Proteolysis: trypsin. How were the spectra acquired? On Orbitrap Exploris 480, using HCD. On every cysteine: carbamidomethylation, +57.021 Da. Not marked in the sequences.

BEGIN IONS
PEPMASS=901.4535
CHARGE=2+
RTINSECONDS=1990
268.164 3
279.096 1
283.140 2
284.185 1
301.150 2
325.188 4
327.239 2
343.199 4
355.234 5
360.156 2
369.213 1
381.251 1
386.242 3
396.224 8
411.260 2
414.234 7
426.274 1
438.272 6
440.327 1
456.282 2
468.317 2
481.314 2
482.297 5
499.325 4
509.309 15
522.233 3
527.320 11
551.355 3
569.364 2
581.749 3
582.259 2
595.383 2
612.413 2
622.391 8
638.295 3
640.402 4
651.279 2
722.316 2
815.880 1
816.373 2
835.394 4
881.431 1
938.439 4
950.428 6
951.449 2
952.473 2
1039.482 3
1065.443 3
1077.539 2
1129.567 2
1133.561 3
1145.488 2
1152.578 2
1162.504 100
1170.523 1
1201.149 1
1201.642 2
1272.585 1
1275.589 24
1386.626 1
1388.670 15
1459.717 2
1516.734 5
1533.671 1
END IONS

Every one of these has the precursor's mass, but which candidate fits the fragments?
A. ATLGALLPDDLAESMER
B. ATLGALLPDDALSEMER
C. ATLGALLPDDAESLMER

A, that is, ATLGALLPDDLAESMER. Counting the matched b and y ions gives 17 for A, 15 for B and 14 for C.

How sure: secure
Peak annotations:
b3-H2O 268.164
b4-H2O 325.188
b4 343.199
internal LGAL 355.234
a5 386.242
b5-H2O 396.224
b5 414.234
a6 499.325
b6-H2O 509.309
y4 522.233
b6 527.320
y10++ 581.749
b7-H2O 622.391
y11++ 638.295
b7 640.402
y5 651.279
y6 722.316
y7 835.394
y8 950.428
y9 1065.443
y10-NH3 1145.488
y10 1162.504
y11 1275.589
y12 1388.670
y13 1459.717
y14 1516.734